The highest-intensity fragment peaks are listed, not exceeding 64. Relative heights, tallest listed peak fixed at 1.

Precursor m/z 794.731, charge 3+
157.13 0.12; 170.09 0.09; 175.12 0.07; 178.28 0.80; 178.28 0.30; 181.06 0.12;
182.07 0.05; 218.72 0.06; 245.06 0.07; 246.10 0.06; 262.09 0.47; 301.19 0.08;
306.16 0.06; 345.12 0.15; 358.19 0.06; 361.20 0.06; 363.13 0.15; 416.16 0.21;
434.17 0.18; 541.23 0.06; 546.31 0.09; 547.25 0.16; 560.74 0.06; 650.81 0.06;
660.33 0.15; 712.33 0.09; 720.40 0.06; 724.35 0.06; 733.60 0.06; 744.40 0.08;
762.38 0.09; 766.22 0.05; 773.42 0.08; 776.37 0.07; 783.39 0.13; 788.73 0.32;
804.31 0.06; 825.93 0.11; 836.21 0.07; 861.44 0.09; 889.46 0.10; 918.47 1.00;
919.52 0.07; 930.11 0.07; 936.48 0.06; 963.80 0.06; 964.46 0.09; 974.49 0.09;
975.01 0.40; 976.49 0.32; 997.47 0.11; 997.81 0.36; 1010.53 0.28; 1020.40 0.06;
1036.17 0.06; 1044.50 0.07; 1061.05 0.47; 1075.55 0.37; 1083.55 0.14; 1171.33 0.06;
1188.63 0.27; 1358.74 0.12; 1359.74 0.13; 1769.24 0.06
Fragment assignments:
| m/z | ion |
|---|---|
| 175.12 | y1 +R |
| 361.20 | y2 +W |
| 546.31 | y4 +GK |
| 776.37 | y6 +DD |
| 889.46 | y7 +L |
| 976.49 | y8 +S |
| 1075.55 | y9 +V |
| 1188.63 | y10 +I |
| 1358.74 | y12 +GI |
| 744.40 | y13^2 +E |
| 825.93 | y14^2 +Y |
| 918.47 | y16^2 +GQ |
| 975.01 | y17^2 +I |
| 1010.53 | y18^2 +A |
| 1061.05 | y19^2 +T |
| 262.09 | b2 +NM(ox) |
| 363.13 | b3 +T |
| 434.17 | b4 +A |
| 547.25 | b5 +I |
| 245.06 | b2-17 |
| 345.12 | b3-18 |
| 416.16 | b4-18 |
| 788.73 | precursor-18^3 |
| 1359.74 | y12+i |
Assignment: NM(ox)TAIGQYEGIIVSLDDGKWR (confidence 99%)
Mods: oxidation on M2; Elemental formula: C104H164N28O34S; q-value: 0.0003; Neutral mass: 2381.171 Da

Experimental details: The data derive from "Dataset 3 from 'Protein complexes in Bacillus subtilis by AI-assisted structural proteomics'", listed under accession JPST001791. The sample was sourced from Bacillus subtilis subsp. subtilis str. 168. Recorded for this sample: strain: 168; material: cells, soluble proteome; treatment: in-cell crosslinking with DSSO; extract: crosslinked peptides enriched by cation exchange and size exclusion chromatography. Peptides were produced with trypsin as the protease. Tandem mass spectra were obtained on Orbitrap Fusion Lumos.